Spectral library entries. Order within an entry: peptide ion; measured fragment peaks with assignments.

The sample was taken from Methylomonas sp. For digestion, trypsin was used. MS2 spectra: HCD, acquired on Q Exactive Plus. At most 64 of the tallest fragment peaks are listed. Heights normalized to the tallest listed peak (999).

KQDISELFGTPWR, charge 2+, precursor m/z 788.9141
BEGIN PEAKS
* 101.0715 / 194 [Imm-Q]
* 101.1078 / 64 [a1]
* 104.0533 / 238
* 110.0717 / 146
* 120.0811 / 126 [Imm-F]
* 129.1025 / 572
* 130.0865 / 85
* 136.0758 / 195
* 141.1022 / 69
* 143.1180 / 176
* 147.1129 / 126
* 159.0914 / 101 [Imm-W]
* 173.1290 / 66
* 175.1191 / 251 [y1]
* 188.0740 / 155
* 197.1288 / 60
* 201.1234 / 108
* 205.0972 / 59
* 215.1388 / 67
* 222.1239 / 82
* 228.1341 / 58
* 233.0955 / 552
* 235.0823 / 123
* 239.1505 / 130 [b2-H2O]
* 240.1342 / 174 [b2-NH3]
* 243.1089 / 90
* 244.0927 / 74
* 252.1096 / 106
* 257.1610 / 95 [b2]
* 261.0903 / 999
* 312.1571 / 76
* 330.1368 / 83
* 355.1609 / 62 [b3-NH3]
* 372.1883 / 136 [b3]
* 374.1747 / 156
* 420.2286 / 275
* 426.1976 / 75
* 441.2249 / 175 [y3-NH3]
* 443.2269 / 95
* 446.2364 / 87
* 457.2779 / 67
* 458.2508 / 157 [y3]
* 530.2771 / 125
* 531.2613 / 188
* 548.2864 / 274
* 556.3111 / 62
* 616.3204 / 166 [y5]
* 632.3014 / 64
* 647.3553 / 317
* 760.4396 / 325
* 763.3879 / 233 [y6]
* 873.5248 / 159
* 876.4738 / 207 [y7]
* 1005.5145 / 126 [y8]
* 1058.5978 / 69
* 1075.5822 / 61
* 1076.5947 / 117
* 1092.5483 / 442 [y9]
* 1115.6259 / 159
* 1202.6586 / 191
* 1205.6359 / 199 [y10]
* 1320.6599 / 380 [y11]
* 1431.6964 / 83 [y12-NH3]
* 1448.7207 / 163 [y12]
END PEAKS
Certainty: 90%

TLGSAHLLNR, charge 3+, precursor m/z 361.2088
BEGIN PEAKS
* 101.0715 / 185
* 110.0717 / 642 [Imm-H]
* 112.0872 / 61 [Imm-R-NH3]
* 115.0870 / 36
* 116.0708 / 32
* 117.0663 / 61 [int. GS-CO]
* 120.0811 / 157
* 122.0715 / 40
* 129.1025 / 231
* 130.0862 / 67
* 136.0756 / 38
* 142.1230 / 68
* 143.1180 / 144 [int. LG-CO]
* 145.0607 / 59 [int. GS]
* 147.1131 / 95
* 150.0657 / 54
* 156.0772 / 34
* 158.0928 / 50 [y1-NH3]
* 169.1338 / 61
* 171.1130 / 54 [int. LG]
* 175.1192 / 284 [y1]
* 181.1084 / 44 [int. AH-CO]
* 183.1127 / 61
* 187.1443 / 999 [a2]
* 197.1288 / 41 [b2-H2O]
* 198.0878 / 39
* 209.1031 / 90 [int. AH]
* 215.1389 / 56 [b2]
* 223.1559 / 94 [int. HL-CO]
* 226.1554 / 36
* 233.1036 / 205
* 237.1346 / 30
* 244.1657 / 59 [a3]
* 251.1503 / 112 [int. HL]
* 253.1658 / 108
* 257.1790 / 131
* 258.1446 / 30 [int. LGS]
* 261.0983 / 128
* 270.1917 / 42
* 272.1355 / 90 [y2-NH3]
* 278.1249 / 70 [int. SAH-H2O]
* 289.1624 / 77 [y2]
* 296.1349 / 33 [int. SAH]
* 306.1200 / 62
* 307.1519 / 36
* 322.1877 / 33 [int. AHL]
* 325.1604 / 110
* 326.6981 / 329 [y5^2]
* 353.1567 / 95 [int. GSAH]
* 383.2406 / 32
* 385.2177 / 36 [y3-NH3]
* 385.2604 / 54
* 396.6919 / 32
* 400.2676 / 67
* 402.2458 / 387 [y3]
* 405.7328 / 47 [y7^2]
* 434.2443 / 140 [y8^2]
* 438.2457 / 56
* 466.2405 / 66
* 498.3030 / 39 [y4-NH3]
* 515.3304 / 541 [y4]
* 523.1945 / 125
* 652.3881 / 200 [y5]
* 723.4262 / 73 [y6]
END PEAKS
Certainty: 99%